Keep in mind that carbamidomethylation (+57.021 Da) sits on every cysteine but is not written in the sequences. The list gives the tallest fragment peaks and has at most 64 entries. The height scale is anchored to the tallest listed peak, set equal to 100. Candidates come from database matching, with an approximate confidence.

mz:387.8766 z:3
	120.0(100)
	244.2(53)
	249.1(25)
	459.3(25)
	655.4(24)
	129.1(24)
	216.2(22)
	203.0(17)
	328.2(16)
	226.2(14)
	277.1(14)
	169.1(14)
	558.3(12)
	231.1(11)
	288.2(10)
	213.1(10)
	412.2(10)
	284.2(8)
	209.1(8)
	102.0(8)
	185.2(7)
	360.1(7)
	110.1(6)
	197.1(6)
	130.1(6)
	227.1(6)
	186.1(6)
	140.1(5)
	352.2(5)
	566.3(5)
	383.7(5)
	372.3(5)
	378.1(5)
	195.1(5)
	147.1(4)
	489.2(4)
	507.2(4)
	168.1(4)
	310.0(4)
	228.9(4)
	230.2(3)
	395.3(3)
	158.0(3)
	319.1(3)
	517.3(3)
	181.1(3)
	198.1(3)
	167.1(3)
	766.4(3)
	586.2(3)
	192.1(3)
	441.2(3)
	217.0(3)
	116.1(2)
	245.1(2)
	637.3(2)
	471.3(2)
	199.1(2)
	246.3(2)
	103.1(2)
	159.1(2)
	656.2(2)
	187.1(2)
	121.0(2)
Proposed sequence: FETEPVSKPK
Estimated probability: 99%
PTMs: none | Chemical formula: C53H84N12O17 | Calculated mass: 1160.6077 Da | Precursor error: +0.2 ppm | Intensity explained: 57% | Precursor neutral mass: 1160.608 Da
Peak identities:
F immonium 120.0
y2 244.2
a2 249.1
y4 459.3
y6 655.4
y1-H2O 129.1
y6 2+ 328.2
y2-H2O 226.2
b2 277.1
y5 558.3
b6 2+ 352.2
y3 372.3
b3 378.1
y1 147.1
b4-H2O 489.2
b4 507.2
y6 isotope 656.2

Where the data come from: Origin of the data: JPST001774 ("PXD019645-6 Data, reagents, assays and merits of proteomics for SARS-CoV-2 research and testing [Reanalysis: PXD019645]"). Enzymatic digestion was performed using trypsin. The instrument was Orbitrap Fusion Lumos. Expect fragment mass errors of up to 0.5 m/z.